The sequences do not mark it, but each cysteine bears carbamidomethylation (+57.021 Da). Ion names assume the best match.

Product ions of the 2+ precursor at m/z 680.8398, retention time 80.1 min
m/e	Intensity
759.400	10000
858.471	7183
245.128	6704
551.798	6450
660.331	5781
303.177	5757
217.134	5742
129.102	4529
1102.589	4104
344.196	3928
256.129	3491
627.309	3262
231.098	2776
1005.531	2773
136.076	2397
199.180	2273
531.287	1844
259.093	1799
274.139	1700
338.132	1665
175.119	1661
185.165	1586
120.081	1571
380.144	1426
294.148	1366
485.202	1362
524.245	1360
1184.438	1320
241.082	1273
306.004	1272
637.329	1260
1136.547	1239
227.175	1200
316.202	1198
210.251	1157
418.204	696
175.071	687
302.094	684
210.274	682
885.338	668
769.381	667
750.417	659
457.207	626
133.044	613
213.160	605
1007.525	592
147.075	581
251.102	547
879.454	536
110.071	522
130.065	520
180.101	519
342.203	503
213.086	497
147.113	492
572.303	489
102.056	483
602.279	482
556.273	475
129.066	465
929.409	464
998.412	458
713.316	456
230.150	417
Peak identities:
* 175.119 = y(1) +R
* 303.177 = y(2) +Q
* 418.204 = y(3) +D
* 531.287 = y(4) +L
* 660.331 = y(5) +E
* 759.400 = y(6) +V
* 858.471 = y(7) +V
* 1005.531 = y(8) +F
* 1102.589 = y(9) +P
* 551.798 = y(9)²⁺
* 259.093 = b(2) +EE
* 602.279 = b(5) +PFV
* 241.082 = b(2)-H2O
* 338.132 = b(3)-H2O
* 485.202 = b(4)-H2O
* 102.056 = a(1)
* 231.098 = a(2)
* 217.134 = internal PF-CO
* 245.128 = internal PF
* 342.203 = internal VEL
* 344.196 = internal PFV
* 120.081 = imm F
Proposed peptides:
1. EEPFVVELDQR - 0.99
Elemental formula: C60H93N15O21; Bond coverage: 9 of 10; Neutral mass: 1359.665 Da

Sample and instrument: Sample origin: Arabidopsis thaliana. Recorded for this sample: strain: Columbia-0; genotype: wild type. The peptides come from proteins digested with trypsin. MS/MS on Q Exactive HF, fragmentation by HCD.